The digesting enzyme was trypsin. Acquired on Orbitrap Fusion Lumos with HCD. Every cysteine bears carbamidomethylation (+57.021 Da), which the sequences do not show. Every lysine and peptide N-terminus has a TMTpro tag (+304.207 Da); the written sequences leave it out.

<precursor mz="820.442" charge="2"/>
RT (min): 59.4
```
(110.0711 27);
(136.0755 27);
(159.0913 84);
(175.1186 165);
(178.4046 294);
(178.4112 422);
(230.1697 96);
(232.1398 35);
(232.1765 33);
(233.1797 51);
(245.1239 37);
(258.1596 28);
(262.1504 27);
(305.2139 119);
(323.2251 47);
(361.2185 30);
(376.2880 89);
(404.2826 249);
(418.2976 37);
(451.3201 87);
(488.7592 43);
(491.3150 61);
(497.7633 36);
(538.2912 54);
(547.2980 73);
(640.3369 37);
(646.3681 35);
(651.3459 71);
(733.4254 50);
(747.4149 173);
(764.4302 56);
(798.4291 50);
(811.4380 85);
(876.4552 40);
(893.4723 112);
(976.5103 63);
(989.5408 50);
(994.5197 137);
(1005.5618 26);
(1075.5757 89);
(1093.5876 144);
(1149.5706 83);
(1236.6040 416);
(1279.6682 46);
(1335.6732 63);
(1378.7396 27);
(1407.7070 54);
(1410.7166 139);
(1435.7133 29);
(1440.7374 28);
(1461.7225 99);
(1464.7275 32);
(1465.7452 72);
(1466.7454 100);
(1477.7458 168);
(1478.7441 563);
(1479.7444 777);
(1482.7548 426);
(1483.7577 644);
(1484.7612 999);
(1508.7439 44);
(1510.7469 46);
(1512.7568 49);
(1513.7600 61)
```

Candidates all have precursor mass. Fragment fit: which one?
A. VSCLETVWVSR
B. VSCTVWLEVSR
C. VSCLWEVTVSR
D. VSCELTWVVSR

Answer: A

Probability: 0.99
Identified fragments:
m/z 175.1186: y1
m/z 262.1504: y2
m/z 361.2185: y3
m/z 547.2980: y4
m/z 646.3681: y5
m/z 747.4149: y6
m/z 876.4552: y7
m/z 989.5408: y8
m/z 1149.5706: y9
m/z 1236.6040: y10
m/z 404.2826: b1
m/z 491.3150: b2
m/z 651.3459: b3
m/z 764.4302: b4
m/z 893.4723: b5
m/z 994.5197: b6
m/z 1093.5876: b7
m/z 1279.6682: b8
m/z 1378.7396: b9
m/z 245.1239: y2-NH3
m/z 976.5103: b6-H2O
m/z 1075.5757: b7-H2O
m/z 376.2880: a1
m/z 811.4380: p-H2O^2
m/z 159.0913: imm W
m/z 305.2139: whole tag